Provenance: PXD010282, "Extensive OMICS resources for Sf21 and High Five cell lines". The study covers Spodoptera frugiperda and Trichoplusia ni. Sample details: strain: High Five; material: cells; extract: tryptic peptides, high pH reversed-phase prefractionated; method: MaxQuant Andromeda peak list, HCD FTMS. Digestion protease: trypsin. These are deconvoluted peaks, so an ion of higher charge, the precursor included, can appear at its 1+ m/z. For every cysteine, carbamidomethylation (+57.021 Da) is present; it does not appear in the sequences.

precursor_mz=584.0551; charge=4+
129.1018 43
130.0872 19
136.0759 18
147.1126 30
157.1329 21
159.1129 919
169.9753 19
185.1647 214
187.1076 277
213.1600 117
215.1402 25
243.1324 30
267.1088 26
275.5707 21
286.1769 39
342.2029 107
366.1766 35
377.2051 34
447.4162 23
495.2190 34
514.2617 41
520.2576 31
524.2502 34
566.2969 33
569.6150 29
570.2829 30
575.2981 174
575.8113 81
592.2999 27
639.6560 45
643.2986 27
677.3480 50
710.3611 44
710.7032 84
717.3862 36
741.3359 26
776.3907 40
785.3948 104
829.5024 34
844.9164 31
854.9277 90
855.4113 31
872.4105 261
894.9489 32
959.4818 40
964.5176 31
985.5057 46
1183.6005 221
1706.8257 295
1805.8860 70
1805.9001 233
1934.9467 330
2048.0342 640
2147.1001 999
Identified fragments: y1-H2O at 129.10, y1-NH3 at 130.09, y1 at 147.11, a2 at 159.11, internal-VL-CO at 185.16, b2 at 187.11, internal-VL at 213.16, internal-TI at 215.14, internal-LE at 243.13, internal-HE at 267.11, b3 at 286.18, internal-VLE at 342.20, internal-EVH at 366.18, y3 at 377.21, internal-EVHE at 495.22, y4 at 514.26, internal-HEEK at 524.25, y14+++ at 569.62, b10++ at 575.81, y10++ at 592.30, y5 at 643.30, y13-H2O++ at 776.39, y13++ at 785.39, y14-H2O++ at 844.92, y7 at 872.41, y15-NH3++ at 894.95, y8 at 985.51, y10 at 1183.60, y14 at 1706.83, y15 at 1805.90, y16 at 1934.95, y17 at 2048.03, y18 at 2147.10
Best hit: SVVLEVHEEKPTITQEHTEK (99%)
Mods: none; Chemical formula: C101H165N27O36; Error: +0.1 ppm; Intensity explained: 85%; Bond coverage: 13 of 19; Measured neutral mass: 2332.191 Da; Stretches of unproven order: S1-V2, E8-K10, P11-T12, T14-Q15, T18-E19